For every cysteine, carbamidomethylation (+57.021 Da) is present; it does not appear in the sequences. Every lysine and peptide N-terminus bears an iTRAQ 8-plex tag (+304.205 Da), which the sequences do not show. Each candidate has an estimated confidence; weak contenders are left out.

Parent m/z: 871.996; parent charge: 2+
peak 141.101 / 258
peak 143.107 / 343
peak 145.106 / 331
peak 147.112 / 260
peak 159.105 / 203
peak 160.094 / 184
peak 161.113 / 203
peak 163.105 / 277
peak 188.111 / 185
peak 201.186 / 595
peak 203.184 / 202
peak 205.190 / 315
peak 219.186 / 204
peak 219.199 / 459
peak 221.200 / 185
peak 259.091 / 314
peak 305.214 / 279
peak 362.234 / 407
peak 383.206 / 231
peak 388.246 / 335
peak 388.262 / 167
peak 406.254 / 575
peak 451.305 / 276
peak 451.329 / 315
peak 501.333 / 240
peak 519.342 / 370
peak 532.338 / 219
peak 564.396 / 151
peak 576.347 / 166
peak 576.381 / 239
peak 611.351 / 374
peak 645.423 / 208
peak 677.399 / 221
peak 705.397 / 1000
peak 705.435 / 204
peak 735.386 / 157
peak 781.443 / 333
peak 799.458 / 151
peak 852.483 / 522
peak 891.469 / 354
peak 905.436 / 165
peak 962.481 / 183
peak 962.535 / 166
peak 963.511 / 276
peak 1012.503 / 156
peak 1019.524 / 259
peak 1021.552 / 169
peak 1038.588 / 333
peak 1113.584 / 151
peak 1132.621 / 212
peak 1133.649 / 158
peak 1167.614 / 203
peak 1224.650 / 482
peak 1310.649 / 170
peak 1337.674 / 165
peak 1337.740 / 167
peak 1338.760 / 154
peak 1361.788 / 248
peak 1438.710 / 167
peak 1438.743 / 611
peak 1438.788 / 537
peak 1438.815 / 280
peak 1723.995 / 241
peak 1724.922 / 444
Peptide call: TLGEWAGLCK
Assignment confidence: 0.99
Chemical formula: C64[13C]14H127N19[15N]2O21S; Calculated monoisotopic mass: 1741.9647 Da; Share of listed intensity explained: 30%; Cleavages seen: 7 of 9; Order not shown by the fragments: G7-L8, C9-K10
Peak identities:
peak 141.101 / 258 (none)
peak 143.107 / 343 (none)
peak 145.106 / 331 (none)
peak 147.112 / 260 (none)
peak 159.105 / 203 (none)
peak 160.094 / 184 (none)
peak 161.113 / 203 (none)
peak 163.105 / 277 (none)
peak 188.111 / 185 (none)
peak 201.186 / 595 (none)
peak 203.184 / 202 (none)
peak 205.190 / 315 (none)
peak 219.186 / 204 (none)
peak 219.199 / 459 (none)
peak 221.200 / 185 (none)
peak 259.091 / 314 (none)
peak 305.214 / 279 (whole tag)
peak 362.234 / 407 (none)
peak 383.206 / 231 (none)
peak 388.246 / 335 (none)
peak 388.262 / 167 (none)
peak 406.254 / 575 (b1)
peak 451.305 / 276 (none)
peak 451.329 / 315 (none)
peak 501.333 / 240 (b2-H2O)
peak 519.342 / 370 (b2)
peak 532.338 / 219 (none)
peak 564.396 / 151 (none)
peak 576.347 / 166 (none)
peak 576.381 / 239 (none)
peak 611.351 / 374 (y2)
peak 645.423 / 208 (none)
peak 677.399 / 221 (none)
peak 705.397 / 1000 (b4)
peak 705.435 / 204 (none)
peak 735.386 / 157 (none)
peak 781.443 / 333 (y4)
peak 799.458 / 151 (none)
peak 852.483 / 522 (y5)
peak 891.469 / 354 (none)
peak 905.436 / 165 (none)
peak 962.481 / 183 (none)
peak 962.535 / 166 (b6)
peak 963.511 / 276 (none)
peak 1012.503 / 156 (none)
peak 1019.524 / 259 (none)
peak 1021.552 / 169 (y6-NH3)
peak 1038.588 / 333 (y6)
peak 1113.584 / 151 (none)
peak 1132.621 / 212 (b8)
peak 1133.649 / 158 (none)
peak 1167.614 / 203 (y7)
peak 1224.650 / 482 (y8)
peak 1310.649 / 170 (none)
peak 1337.674 / 165 (none)
peak 1337.740 / 167 (y9)
peak 1338.760 / 154 (none)
peak 1361.788 / 248 (none)
peak 1438.710 / 167 (none)
peak 1438.743 / 611 (none)
peak 1438.788 / 537 (none)
peak 1438.815 / 280 (none)
peak 1723.995 / 241 (none)
peak 1724.922 / 444 (none)

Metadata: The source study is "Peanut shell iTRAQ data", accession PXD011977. organism=Arachis hypogaea. Sample conditions: run type: fraction series; material: shell; extract: high-pH reversed-phase peptide fraction; itraq channels: mixed treatment conditions. Digestion enzyme: trypsin. MS used: TripleTOF 5600.